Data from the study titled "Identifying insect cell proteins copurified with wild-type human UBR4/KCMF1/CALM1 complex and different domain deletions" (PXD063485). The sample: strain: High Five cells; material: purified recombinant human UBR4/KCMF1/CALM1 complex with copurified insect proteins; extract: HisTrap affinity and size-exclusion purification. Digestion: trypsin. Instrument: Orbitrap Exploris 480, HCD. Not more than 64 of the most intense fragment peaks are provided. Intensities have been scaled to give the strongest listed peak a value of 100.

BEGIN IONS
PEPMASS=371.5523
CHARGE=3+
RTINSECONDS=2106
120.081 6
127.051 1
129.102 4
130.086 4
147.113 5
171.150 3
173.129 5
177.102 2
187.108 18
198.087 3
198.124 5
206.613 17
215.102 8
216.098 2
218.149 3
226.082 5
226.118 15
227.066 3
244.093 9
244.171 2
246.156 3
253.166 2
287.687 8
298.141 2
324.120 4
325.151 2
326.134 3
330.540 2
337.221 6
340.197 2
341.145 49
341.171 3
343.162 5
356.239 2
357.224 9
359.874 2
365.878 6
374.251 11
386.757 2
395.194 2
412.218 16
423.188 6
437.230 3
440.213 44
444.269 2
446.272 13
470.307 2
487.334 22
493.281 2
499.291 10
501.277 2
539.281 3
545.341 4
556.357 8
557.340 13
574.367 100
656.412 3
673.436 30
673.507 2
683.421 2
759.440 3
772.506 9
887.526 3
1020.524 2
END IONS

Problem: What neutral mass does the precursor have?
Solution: 1111.635 Da, where the mass equals 3 times (m/z − 1.00728).

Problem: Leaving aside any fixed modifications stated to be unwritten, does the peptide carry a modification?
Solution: The answer is no.

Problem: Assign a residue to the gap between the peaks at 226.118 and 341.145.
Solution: Peak-to-peak difference 115.027; matches aspartate (D), residue mass 115.027.

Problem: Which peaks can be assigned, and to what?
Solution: 129.102 y1-H2O, 130.086 y1-NH3, 147.113 y1, 187.108 int(VS), 198.124 a2, 215.102 int(DV), 216.098 int(QD-CO), 218.149 y2, 226.118 b2, 244.093 int(QD), 244.171 y4^2, 287.687 y5^2, 324.120 b3-NH3, 337.221 y6^2, 341.145 b3, 343.162 int(QDV), 356.239 y3-H2O, 357.224 y3-NH3, 365.878 precursor-NH3^3, 374.251 y3, 386.757 y7^2, 412.218 a4, 423.188 b4-NH3, 440.213 b4, 444.269 y8^2, 470.307 y4-NH3, 487.334 y4, 499.291 y9-H2O^2, 539.281 b5, 556.357 y5-H2O, 557.340 y5-NH3, 574.367 y5, 656.412 y6-NH3, 673.436 y6, 772.506 y7, 887.526 y8

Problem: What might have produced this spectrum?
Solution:
1. PQDVVSIRAK 99%

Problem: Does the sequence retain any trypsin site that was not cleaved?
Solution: 1 in total, after R8.

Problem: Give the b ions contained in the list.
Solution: b2, b3, b4 and b5.